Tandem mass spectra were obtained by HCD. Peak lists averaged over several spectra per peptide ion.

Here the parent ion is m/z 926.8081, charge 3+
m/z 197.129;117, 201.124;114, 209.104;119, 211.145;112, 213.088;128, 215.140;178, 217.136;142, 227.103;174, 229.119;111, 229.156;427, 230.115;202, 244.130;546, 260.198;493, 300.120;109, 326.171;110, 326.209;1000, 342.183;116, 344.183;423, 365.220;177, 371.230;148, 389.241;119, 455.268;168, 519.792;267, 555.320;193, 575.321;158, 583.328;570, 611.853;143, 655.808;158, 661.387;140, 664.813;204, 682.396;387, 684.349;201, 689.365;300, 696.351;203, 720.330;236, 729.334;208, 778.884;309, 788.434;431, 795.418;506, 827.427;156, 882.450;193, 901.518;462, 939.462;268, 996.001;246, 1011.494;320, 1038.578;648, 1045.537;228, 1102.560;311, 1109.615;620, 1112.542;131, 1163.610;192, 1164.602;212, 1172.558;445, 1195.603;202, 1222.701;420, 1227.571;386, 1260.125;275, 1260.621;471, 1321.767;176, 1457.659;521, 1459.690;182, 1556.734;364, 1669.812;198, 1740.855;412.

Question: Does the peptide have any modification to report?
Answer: No, nothing to report.

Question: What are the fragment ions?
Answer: 260.198 y2, 389.241 y3, 575.321 y4, 689.365 y5, 788.434 y6, 901.518 y7, 1038.578 y8, 519.792 y8(2+), 1109.615 y9, 1222.701 y10, 611.853 y10(2+), 1321.767 y11, 661.387 y11(2+), 696.351 b6, 795.418 b7, 882.450 b8, 1011.494 b9, 1112.542 b10, 1227.571 b11, 664.813 b12(2+), 1457.659 b13, 729.334 b13(2+), 1556.734 b14, 1669.812 b15, 1740.855 b16, 939.462 b17(2+), 996.001 b18(2+), 1045.537 b19(2+), 1102.560 b20(2+), 1195.603 b21(2+), 1260.125 b22(2+), 371.230 y3-H2O, 655.808 b12-H2O(2+), 720.330 b13-H2O(2+), 201.124 EV-CO internal, 209.104 AH internal, 229.119 EV internal, 1260.621 b22(2+) iso1

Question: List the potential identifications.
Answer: ARGYTFVSETDTEVIAHLVNWELK (high)

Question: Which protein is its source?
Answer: Glutamine--fructose-6-phosphate aminotransferase [isomerizing] (glmS, P17169), residues 114 to 137.

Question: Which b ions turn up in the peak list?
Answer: b6, b7, b8, b9, b10, b11, b12, b13, b14, b15, b16, b17, b18, b19, b20, b21 and b22.

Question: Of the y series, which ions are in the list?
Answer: y2, y3, y4, y5, y6, y7, y8, y9, y10 and y11.

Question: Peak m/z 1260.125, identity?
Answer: Ion: b22(2+). m/z: 1260.125. Corresponds to the first 22 residues (ARGYTFVSETDTEVIAHLVNWE), charge 2+.